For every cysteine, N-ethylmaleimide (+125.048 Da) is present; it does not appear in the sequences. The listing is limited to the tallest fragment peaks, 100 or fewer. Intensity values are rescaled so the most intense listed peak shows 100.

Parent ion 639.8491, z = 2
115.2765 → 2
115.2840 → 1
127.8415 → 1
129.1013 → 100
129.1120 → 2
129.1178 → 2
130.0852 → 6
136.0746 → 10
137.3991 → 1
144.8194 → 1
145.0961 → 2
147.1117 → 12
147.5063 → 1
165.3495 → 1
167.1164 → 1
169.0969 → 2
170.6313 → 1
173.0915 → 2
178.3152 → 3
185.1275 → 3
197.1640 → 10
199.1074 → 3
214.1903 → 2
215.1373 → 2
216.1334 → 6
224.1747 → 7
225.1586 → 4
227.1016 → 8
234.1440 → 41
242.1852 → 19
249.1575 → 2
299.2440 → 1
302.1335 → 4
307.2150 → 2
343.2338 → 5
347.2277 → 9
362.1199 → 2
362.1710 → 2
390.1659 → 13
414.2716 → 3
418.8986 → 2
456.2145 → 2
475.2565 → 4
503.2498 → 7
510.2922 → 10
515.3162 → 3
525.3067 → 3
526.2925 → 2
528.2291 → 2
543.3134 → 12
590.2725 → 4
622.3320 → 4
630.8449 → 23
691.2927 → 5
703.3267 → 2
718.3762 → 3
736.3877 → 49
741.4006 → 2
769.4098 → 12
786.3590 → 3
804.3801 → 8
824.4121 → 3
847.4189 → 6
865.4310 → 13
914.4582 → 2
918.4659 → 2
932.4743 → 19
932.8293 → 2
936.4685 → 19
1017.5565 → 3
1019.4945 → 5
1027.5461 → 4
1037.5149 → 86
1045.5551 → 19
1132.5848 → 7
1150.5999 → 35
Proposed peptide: KLTAEPEYISK, probability 99%
PTMs: none
Theoretical neutral mass: 1277.6867 Da
Precursor error: -2.4 ppm
Share of listed intensity explained: 87%
Cleavages seen: 9 of 10
Neutral mass: 1277.684 Da
Order not shown by the fragments: P6-E7
Fragment matches: y1 +K 147.1117 | y2 +S 234.1440 | y3 +I 347.2277 | y4 +Y 510.2922 | y6 +PE 736.3877 | y7 +E 865.4310 | y8 +A 936.4685 | y9 +T 1037.5149 | y10 +L 1150.5999 | b2 +KL 242.1852 | b3 +T 343.2338 | b4 +A 414.2716 | b5 +E 543.3134 | b7 +PE 769.4098 | b8 +Y 932.4743 | b9 +I 1045.5551 | b10 +S 1132.5848 | y1-H2O 129.1013 | y1-NH3 130.0852 | y2-H2O 216.1334 | y6-H2O 718.3762 | y7-H2O 847.4189 | b2-H2O 224.1747 | b2-NH3 225.1586 | b5-H2O 525.3067 | b5-NH3 526.2925 | b8-H2O 914.4582 | b9-H2O 1027.5461 | a2 214.1903 | a5 515.3162 | a9 1017.5565 | prec-H2O²⁺ 630.8449 | int. TA-CO 145.0961 | int. TA 173.0915 | int. EP-CO 199.1074 | int. LT 215.1373 | int. EP 227.1016 | int. TAE 302.1335 | int. PEY 390.1659 | int. PEYI 503.2498 | imm Y 136.0746

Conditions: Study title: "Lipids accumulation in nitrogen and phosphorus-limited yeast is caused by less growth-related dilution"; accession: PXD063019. Species listed for the study: Yarrowia lipolytica and Rhodotorula toruloides. The proteins had been digested by trypsin. Fragmentation method: HCD.